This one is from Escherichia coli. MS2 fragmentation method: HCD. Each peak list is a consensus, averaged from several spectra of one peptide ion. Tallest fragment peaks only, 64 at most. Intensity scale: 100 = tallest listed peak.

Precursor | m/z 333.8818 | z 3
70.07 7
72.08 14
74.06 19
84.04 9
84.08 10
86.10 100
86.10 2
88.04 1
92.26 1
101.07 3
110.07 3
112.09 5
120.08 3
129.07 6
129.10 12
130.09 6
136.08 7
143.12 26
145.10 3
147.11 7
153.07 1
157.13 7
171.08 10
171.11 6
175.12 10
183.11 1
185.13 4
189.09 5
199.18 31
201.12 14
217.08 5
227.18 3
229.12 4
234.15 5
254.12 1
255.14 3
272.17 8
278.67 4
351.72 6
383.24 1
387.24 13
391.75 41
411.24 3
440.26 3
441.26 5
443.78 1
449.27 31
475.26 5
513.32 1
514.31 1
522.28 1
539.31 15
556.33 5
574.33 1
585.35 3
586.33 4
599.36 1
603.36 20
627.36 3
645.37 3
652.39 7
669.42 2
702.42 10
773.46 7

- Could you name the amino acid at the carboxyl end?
  Lysine (K).

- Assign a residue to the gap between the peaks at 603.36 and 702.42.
  For a gap of 99.06, the match is valine (V), with residue mass 99.07.

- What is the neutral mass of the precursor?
  998.624 Da, i.e. (m/z − 1.00728) × 3.

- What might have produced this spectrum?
  LIAVNRVSK
Chance of being right: 0.99

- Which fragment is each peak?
  86.10 imm. L/I, 199.18 a2, 143.12 int(AV-CO), 603.36 y5, 74.06 y1²⁺, 72.08 imm. V, 387.24 y7²⁺, 129.10 y1-H2O, 702.42 y6, 84.08 imm. K-NH3, 773.46 y7, 157.13 int(IA-CO), 147.11 y1, 130.09 y1-NH3, 351.72 y6²⁺, 171.11 int(AV), 441.26 int(AVNR), 234.15 y2, 112.09 imm. R-NH3, 185.13 int(IA), 586.33 y5-NH3, 227.18 b2, 585.35 y5-H2O, 443.78 y8²⁺

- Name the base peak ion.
  m/z 86.10 corresponds to imm. L/I, i.e. the immonium ion of leucine or isoleucine.

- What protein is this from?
  Small ribosomal subunit protein uS5 (rpsE, P0A7W1), residues 15 to 23.

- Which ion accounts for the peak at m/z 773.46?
  The signal at m/z 773.46 corresponds to y7, namely the last 7 residues (AVNRVSK), charge 1+.

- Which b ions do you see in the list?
  b2.